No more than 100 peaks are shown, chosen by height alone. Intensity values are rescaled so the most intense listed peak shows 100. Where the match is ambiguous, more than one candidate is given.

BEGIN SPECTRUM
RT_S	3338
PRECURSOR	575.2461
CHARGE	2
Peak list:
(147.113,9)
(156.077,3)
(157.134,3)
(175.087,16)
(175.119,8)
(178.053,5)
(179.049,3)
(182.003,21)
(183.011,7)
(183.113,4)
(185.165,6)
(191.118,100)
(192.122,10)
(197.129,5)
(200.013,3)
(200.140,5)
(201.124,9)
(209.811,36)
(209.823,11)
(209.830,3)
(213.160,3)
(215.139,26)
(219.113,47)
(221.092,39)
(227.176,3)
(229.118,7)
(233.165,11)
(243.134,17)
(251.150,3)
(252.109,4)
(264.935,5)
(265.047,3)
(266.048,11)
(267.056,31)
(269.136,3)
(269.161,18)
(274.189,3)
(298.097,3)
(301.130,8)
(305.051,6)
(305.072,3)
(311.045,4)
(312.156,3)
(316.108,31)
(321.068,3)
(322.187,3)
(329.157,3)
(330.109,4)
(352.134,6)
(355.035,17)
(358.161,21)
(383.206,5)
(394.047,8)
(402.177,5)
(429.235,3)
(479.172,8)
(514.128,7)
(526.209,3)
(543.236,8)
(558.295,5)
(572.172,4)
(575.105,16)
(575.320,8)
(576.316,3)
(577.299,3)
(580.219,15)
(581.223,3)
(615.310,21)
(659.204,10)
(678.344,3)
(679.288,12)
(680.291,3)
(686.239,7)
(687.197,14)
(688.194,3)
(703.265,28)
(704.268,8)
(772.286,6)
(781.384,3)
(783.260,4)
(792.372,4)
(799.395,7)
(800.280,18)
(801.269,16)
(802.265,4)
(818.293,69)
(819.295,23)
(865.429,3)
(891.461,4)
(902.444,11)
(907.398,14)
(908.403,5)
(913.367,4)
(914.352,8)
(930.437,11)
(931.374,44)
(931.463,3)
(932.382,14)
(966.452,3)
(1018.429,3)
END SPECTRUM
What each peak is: 191.12 [a2], 192.12 [a2 13C], 219.11 [b2], 251.15 [y2-H2O], 269.16 [y2], 352.13 [y5++], 383.21 [y3], 526.21 [y4-NH3], 543.24 [y4], 572.17 [int(C[Carbamidomethyl]C[Carbamidomethyl]NH)], 686.24 [y5-NH3], 703.27 [y5], 704.27 [y5 13C], 800.28 [y6-H2O], 801.27 [y6-NH3], 802.27 [y6-NH3 13C], 818.29 [y6], 819.30 [y6 13C], 913.37 [y7-H2O], 914.35 [y7-NH3], 931.37 [y7], 932.38 [y7 13C]
Putative IDs: {"AFIDC[Carbamidomethyl]C[Carbamidomethyl]NHI": 0.99}
Molecular formula: C48H72N14O15S2
Calculated mass: 1148.4743 Da
Mass error: +2.9 ppm
Intensity explained: 40%
Bond coverage: 6 of 8
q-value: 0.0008
Protein match: Complement C3 (C3, P01027)
Organism: Mus musculus
Order taken from the database: A1-F2, H8-I9

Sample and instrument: Origin (species): Mus musculus. For digestion, trypsin was used. Mass spectrometer: Q Exactive HF. Fragmentation method: HCD.